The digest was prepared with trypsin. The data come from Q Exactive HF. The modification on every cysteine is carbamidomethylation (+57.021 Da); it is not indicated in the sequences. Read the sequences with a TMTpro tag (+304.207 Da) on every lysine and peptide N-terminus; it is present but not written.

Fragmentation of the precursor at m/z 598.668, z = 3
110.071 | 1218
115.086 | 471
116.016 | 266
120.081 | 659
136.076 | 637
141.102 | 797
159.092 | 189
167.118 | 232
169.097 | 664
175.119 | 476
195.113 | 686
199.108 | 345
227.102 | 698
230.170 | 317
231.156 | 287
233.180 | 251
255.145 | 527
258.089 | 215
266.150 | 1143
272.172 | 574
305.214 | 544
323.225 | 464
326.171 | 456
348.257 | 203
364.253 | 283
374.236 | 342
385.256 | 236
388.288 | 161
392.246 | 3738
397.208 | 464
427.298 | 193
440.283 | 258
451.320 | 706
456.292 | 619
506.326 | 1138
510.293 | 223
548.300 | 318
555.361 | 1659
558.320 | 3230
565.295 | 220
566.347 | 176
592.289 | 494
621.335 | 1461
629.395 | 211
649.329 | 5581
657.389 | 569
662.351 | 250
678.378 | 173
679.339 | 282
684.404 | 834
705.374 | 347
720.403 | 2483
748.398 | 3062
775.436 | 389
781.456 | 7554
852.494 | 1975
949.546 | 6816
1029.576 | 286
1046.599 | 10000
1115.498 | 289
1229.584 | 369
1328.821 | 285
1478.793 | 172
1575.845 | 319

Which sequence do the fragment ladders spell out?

A neutral mass of 1792.982 Da follows from the precursor at m/z 598.668 with charge 3+.

y series (read from the C-terminus; start 19.018, water plus a proton):
y1 175.119: +156.101 = R
y2 272.172: +97.053 = P
y3 385.256: +113.084 = L/I
y4 456.292: +71.036 = A
y5 555.361: +99.069 = V
y6 684.404: +129.043 = E
y7 781.456: +97.052 = P
y8 852.494: +71.038 = A
y9 949.546: +97.052 = P
y10 1046.599: +97.053 = P
Between the last y ion and the whole peptide (MH+): 747.39 = an open gap

From the N-terminus, the b series, with one proton (1.007) as its origin:
b1 392.246: +391.239 = S with the terminal +304.21
b3 649.329: +257.083 = perhaps C(+57.02) + P, or E + Q (order unknown)
b4 748.398: +99.069 = V

So far the sequence reads S[257.083]VPPAPEVALPR, with masses in place of the unread parts. Each L may be isoleucine.

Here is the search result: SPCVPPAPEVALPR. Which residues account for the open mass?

The gap of 257.083 is PC[Carbamidomethyl], calculated 257.083.
Peptide mass: 1792.983 Da (calculated).

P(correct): 99%
Marked peaks:
y1	175.119
y2	272.172
y3	385.256
y4	456.292
y5	555.361
y6	684.404
y7	781.456
y8	852.494
y9	949.546
y10	1046.599
b1	392.246
b3	649.329
b4	748.398
y2-17	255.145
y10-17	1029.576
a1	364.253
a3	621.335
a4	720.403
int PA-28	141.102
int PP-28	167.118
int PA	169.097
int PP	195.113
int PE-28	199.108
int PE	227.102
int PC	258.089
int PPA	266.150
int PEV	326.171
int APEV	397.208
int PEVAL	510.293
int PAPEVA	565.295
tag ion	305.214